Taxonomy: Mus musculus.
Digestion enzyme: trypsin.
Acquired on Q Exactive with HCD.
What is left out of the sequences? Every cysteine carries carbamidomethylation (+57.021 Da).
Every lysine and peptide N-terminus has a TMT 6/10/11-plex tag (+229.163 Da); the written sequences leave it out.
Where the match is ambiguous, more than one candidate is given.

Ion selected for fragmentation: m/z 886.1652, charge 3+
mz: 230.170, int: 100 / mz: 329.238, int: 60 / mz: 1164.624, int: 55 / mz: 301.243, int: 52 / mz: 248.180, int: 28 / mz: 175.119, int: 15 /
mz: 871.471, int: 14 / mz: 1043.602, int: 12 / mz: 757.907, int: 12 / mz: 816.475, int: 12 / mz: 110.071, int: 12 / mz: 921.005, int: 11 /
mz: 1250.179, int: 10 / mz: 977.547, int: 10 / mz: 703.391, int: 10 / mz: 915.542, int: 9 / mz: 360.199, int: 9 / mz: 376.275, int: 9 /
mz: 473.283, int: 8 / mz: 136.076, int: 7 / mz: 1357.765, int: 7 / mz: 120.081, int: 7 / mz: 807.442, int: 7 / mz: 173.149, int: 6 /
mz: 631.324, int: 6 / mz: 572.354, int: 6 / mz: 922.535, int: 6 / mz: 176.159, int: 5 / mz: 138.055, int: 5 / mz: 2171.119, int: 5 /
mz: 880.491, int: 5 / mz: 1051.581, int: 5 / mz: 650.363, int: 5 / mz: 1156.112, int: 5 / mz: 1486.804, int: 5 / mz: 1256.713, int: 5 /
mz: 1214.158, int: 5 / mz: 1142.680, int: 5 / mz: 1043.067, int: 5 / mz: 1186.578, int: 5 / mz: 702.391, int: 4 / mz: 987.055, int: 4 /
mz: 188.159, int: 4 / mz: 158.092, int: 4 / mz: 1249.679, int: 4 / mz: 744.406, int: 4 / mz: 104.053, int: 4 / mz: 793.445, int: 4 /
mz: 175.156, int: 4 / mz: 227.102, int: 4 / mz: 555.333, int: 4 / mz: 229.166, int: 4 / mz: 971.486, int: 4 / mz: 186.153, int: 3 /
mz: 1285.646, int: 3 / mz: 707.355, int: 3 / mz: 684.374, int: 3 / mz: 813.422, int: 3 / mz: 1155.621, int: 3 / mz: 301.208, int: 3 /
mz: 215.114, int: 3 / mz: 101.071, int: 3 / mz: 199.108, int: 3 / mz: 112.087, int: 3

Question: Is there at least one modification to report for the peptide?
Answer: No, there is none to report.

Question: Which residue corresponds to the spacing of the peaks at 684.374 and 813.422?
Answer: The difference is 129.048, which corresponds to glutamate (E), residue mass 129.043.

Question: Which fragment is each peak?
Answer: {"175.119": "y1 +R", "360.199": "y4 +GAG", "473.283": "y5 +L", "572.354": "y6 +V", "703.391": "y7 +M", "816.475": "y8 +L", "915.542": "y9 +V", "1043.602": "y10 +Q", "1142.680": "y11 +V", "1256.713": "y12 +N", "1357.765": "y13 +T", "1486.804": "y14 +E", "922.535": "y15 2+ +K", "987.055": "y16 2+ +E", "1051.581": "y17 2+ +E", "1164.624": "y19 2+ +PE", "329.238": "b1 +V", "555.333": "b3 +PE", "684.374": "b4 +E", "813.422": "b5 +E", "650.363": "b7 2+ +KE", "757.907": "b9 2+ +TN", "807.442": "b10 2+ +V", "871.471": "b11 2+ +Q", "921.005": "b12 2+ +V", "977.547": "b13 2+ +L", "1043.067": "b14 2+ +M", "158.092": "y1-NH3", "215.114": "y2-NH3", "1155.621": "y19-H2O 2+", "1156.112": "y19-NH3 2+", "301.243": "a1", "880.491": "precursor-NH3 3+", "199.108": "internal PE-CO", "227.102": "internal PE", "971.486": "internal PEEEKE", "101.071": "Imm-Q", "104.053": "Imm-M", "112.087": "Imm-R-NH3", "230.170": "whole tag"}

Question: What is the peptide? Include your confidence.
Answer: VPEEEKETNVQVLMVLGAGR
Confidence: 99%
Other contenders: none

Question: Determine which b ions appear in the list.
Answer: b1, b3, b4, b5, b7, b9, b10, b11, b12, b13 and b14.

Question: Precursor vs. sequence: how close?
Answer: Since the calculated m/z is 886.1630, the error works out to +2.5 ppm.

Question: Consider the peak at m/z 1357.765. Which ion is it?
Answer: The ion y13 gives the peak at m/z 1357.765; it corresponds to the last 13 residues (TNVQVLMVLGAGR), charge 1+.

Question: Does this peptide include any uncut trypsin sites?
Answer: The enzyme failed to cut after K6, giving a count of 1.